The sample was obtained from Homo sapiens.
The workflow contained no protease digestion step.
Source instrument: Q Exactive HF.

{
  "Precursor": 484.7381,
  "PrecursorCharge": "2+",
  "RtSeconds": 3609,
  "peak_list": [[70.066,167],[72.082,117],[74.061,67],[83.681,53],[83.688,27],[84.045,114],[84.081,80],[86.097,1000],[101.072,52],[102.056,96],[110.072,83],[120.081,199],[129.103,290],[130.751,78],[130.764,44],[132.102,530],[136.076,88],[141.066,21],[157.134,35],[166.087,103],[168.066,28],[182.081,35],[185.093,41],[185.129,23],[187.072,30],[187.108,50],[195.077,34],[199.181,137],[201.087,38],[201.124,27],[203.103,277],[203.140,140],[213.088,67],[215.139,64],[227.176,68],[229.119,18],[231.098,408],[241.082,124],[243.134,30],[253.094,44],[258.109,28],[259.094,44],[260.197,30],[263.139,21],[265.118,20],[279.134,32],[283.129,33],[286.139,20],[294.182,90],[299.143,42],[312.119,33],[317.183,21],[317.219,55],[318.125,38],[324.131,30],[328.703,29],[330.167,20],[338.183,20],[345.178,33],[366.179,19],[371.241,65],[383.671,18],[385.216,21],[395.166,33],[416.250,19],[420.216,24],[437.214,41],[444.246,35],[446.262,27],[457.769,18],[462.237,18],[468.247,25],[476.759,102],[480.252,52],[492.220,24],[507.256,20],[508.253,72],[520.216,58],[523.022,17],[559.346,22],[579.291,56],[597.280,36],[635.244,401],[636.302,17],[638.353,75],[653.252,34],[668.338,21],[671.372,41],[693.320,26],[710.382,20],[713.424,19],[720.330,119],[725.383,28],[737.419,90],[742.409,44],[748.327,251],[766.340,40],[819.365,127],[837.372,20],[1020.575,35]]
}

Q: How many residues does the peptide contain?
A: The peptide has 9 residues.

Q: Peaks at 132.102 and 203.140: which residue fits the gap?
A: The step is 71.038; alanine (A) has residue mass 71.037 and matches it.

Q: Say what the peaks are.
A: 132.102 is y1 +L; 203.140 is y2 +A; 710.382 is y7; 420.216 is y8++ +E; 259.094 is b2 +EE; 653.252 is b6; 766.340 is b7 +L; 383.671 is b7++; 837.372 is b8 +A; 185.129 is y2-H2O; 241.082 is b2-H2O; 312.119 is b3-H2O; 520.216 is b5-H2O; 635.244 is b6-H2O; 318.125 is b6-H2O++; 748.327 is b7-H2O; 819.365 is b8-H2O; 102.056 is a1; 231.098 is a2; 201.087 is int(EA); 201.124 is int(DL-CO); 229.119 is int(DL); 253.094 is int(HD); 324.131 is int(AHD); 366.179 is int(HDL); 395.166 is int(AAHD); 437.214 is int(AHDL); 84.045 is Imm-E-H2O; 86.097 is Imm-L/I; 110.072 is Imm-H

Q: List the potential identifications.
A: EEAAHDLAL
Estimated confidence: very high, 99%

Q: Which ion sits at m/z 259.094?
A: The ion observed at m/z 259.094 is b2. It represents the first 2 residues (EE), charge 1+.

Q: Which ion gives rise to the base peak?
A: At m/z 86.097: Imm-L/I, corresponding to the immonium ion of leucine or isoleucine.